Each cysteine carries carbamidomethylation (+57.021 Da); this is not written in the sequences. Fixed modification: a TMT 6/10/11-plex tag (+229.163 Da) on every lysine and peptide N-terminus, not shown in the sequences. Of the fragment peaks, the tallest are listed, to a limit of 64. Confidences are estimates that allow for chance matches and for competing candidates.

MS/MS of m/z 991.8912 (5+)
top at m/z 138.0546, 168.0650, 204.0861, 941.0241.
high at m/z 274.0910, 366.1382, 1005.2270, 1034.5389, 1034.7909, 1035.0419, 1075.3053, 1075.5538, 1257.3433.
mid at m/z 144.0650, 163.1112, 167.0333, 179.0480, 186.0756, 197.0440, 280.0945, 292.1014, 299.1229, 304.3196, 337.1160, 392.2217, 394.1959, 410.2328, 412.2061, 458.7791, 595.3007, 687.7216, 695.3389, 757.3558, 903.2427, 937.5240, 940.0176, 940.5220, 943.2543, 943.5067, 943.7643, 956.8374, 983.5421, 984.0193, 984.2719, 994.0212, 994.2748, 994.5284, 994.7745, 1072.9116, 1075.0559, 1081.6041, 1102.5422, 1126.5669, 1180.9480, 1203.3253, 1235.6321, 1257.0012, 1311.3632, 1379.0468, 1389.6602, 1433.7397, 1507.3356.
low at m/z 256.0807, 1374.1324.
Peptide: none found

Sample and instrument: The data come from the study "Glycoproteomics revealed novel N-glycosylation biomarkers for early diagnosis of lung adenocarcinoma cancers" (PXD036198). Species of origin: Homo sapiens. Sample conditions: material: blood plasma; extract: HILIC-enriched N-glycopeptides, deglycosylated with PNGase F; mixed groups: stage I lung adenocarcinoma and healthy controls. For digestion, trypsin was used. Fragmentation was carried out by HCD, with Q Exactive HF as the instrument.